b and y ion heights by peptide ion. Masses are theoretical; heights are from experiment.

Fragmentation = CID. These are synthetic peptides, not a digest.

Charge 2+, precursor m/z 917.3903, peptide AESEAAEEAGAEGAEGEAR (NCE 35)
288.119  2.0 "b3"
375.199  2.0 "y3"
417.162  2.0 "b4"
432.220  22.0 "y4"
488.199  5.0 "b5"
559.236  7.0 "b6"
561.263  23.0 "y5"
632.300  12.0 "y6"
688.278  15.0 "b7"
689.321  68.0 "y7"
773.834  2.0 "y16²⁺"
817.321  35.0 "b8"
818.364  59.0 "y8"
881.872  3.0 "y18²⁺"
888.358  38.0 "b9"
889.401  58.0 "y9"
945.380  14.0 "b10"
946.422  100.0 "y10"
1016.417  29.0 "b11"
1017.460  65.0 "y11"
1145.459  35.0 "b12"
1146.502  57.0 "y12"
1202.481  10.0 "b13"
1273.518  15.0 "b14"
1275.545  30.0 "y13"
1346.582  16.0 "y14"
1402.560  18.0 "b15"
1417.619  8.0 "y15"
1459.582  4.0 "b16"
1588.625  9.0 "b17"
1659.662  5.0 "b18"

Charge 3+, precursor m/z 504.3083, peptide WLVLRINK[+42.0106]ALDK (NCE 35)
300.171  10.0 "b2"
399.239  3.0 "b3"
556.843  25.0 "y9²⁺"
606.377  100.0 "y10²⁺"
662.919  28.0 "y11²⁺"
668.424  2.0 "b5"

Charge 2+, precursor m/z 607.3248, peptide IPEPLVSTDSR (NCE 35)
211.144  8.0 "b2"
262.151  27.0 "y2"
340.187  18.0 "b3"
377.178  2.0 "y3"
389.209  1.0 "y7²⁺"
437.239  2.0 "b4"
437.735  24.0 "y8²⁺"
478.226  6.0 "y4"
502.256  4.0 "y9²⁺"
550.324  3.0 "b5"
550.783  97.0 "y10²⁺"
565.258  39.0 "y5"
649.392  7.0 "b6"
664.326  13.0 "y6"
736.424  2.0 "b7"
777.410  3.0 "y7"
874.463  100.0 "y8"
952.499  38.0 "b9"
1003.505  23.0 "y9"
1100.558  5.0 "y10"

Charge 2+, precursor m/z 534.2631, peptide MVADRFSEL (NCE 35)
231.116  25.0 "b2"
261.145  3.0 "y2"
302.153  3.0 "b3"
348.177  3.0 "y3"
404.195  2.0 "b7²⁺"
417.180  2.0 "b4"
419.209  4.0 "y7²⁺"
468.716  38.0 "b8²⁺"
495.245  5.0 "y4"
573.281  7.0 "b5"
651.346  4.0 "y5"
720.350  7.0 "b6"
766.373  11.0 "y6"
807.382  14.0 "b7"
837.410  100.0 "y7"
936.479  26.0 "y8"

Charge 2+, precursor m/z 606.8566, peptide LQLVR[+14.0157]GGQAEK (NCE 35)
242.150  23.0 "b2"
276.155  8.0 "y2"
295.151  1.0 "y6²⁺"
312.713  1.0 "b5²⁺"
341.224  2.0 "b6²⁺"
347.193  12.0 "y3"
355.234  9.0 "b3"
369.735  2.0 "b7²⁺"
429.743  3.0 "y8²⁺"
433.764  8.0 "b8²⁺"
454.302  4.0 "b4"
469.283  7.0 "b9²⁺"
475.251  5.0 "y4"
486.285  21.0 "y9²⁺"
532.273  17.0 "y5"
533.804  19.0 "b10²⁺"
550.315  24.0 "y10²⁺"
589.294  100.0 "y6"
624.419  11.0 "b5"
681.441  2.0 "b6"
738.462  7.0 "b7"
759.411  15.0 "y7"
858.479  18.0 "y8"
866.521  31.0 "b8"
937.558  42.0 "b9"
971.563  35.0 "y9"
1066.600  81.0 "b10"

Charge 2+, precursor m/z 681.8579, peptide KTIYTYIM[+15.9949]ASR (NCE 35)
230.150  6.2 "b2"
262.151  4.2 "y2"
333.188  8.3 "y3"
343.234  6.2 "b3"
378.689  4.2 "y6²⁺"
480.223  16.7 "y4"
506.297  16.7 "b4"
510.745  4.2 "y8²⁺"
593.308  31.2 "y5"
594.802  8.3 "b10²⁺"
607.345  12.5 "b5"
617.810  2.1 "y10²⁺"
756.371  50.0 "y6"
770.408  10.4 "b6"
857.419  85.4 "y7"
883.492  10.4 "b7"
1020.482  100.0 "y8"
1030.528  6.2 "b8"
1101.565  6.2 "b9"
1133.566  70.8 "y9"
1188.597  4.2 "b10"
1234.614  85.4 "y10"